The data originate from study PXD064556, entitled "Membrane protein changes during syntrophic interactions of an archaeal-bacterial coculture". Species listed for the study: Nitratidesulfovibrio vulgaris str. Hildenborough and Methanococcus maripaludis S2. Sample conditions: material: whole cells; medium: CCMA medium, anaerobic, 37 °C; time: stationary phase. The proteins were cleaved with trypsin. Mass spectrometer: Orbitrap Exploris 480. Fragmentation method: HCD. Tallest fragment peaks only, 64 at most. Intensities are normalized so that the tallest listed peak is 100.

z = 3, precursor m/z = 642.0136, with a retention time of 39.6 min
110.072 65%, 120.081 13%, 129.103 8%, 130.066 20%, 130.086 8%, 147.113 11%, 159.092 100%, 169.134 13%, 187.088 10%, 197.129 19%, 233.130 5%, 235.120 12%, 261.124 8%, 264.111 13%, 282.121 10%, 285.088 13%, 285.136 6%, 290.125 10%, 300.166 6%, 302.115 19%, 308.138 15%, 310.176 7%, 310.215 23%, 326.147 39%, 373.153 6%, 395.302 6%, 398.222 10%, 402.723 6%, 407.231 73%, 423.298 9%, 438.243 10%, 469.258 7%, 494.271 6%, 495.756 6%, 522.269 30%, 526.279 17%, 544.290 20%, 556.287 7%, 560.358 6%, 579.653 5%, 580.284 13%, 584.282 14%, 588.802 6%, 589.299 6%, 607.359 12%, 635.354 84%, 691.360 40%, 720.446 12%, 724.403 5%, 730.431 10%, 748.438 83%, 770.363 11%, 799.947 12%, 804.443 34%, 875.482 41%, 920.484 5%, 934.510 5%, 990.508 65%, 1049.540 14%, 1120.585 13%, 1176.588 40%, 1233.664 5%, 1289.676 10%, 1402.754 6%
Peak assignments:
147.113 → y1
310.176 → y2
407.231 → y3
544.290 → y4
691.360 → y5
804.443 → y6
402.723 → y6 2+
875.482 → y7
438.243 → y7 2+
990.508 → y8
495.756 → y8 2+
1176.588 → y9
588.802 → y9 2+
1289.676 → y10
1402.754 → y11
799.947 → y13 2+
326.147 → b3
522.269 → b5
635.354 → b6
748.438 → b7
934.510 → b8
1049.540 → b9
1120.585 → b10
1233.664 → b11
129.103 → y1-H2O
130.086 → y1-NH3
526.279 → y4-H2O
580.284 → y9-NH3 2+
308.138 → b3-H2O
730.431 → b7-H2O
494.271 → a5
607.359 → a6
720.446 → a7
169.134 → internal PV-CO
197.129 → internal PV
233.130 → internal PY-CO
235.120 → internal HP
261.124 → internal PY
285.136 → internal FH
302.115 → internal WD
310.215 → internal PVL
373.153 → internal WDA
398.222 → internal LFH
423.298 → internal PVLI
469.258 → internal ALFH
724.403 → internal PVLIWD
110.072 → immonium H
120.081 → immonium F
159.092 → immonium W
589.299 → y9 2+ M+1
Suggested sequence: STHPVLIWDALFHPYK
Reliability: 99%
Molecular formula: C94H134N22O22
Precursor mass error: +7.6 ppm
Explained intensity: 89%
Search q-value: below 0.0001
Source protein: Large ribosomal subunit protein bL25 (rplY, Q72BR0)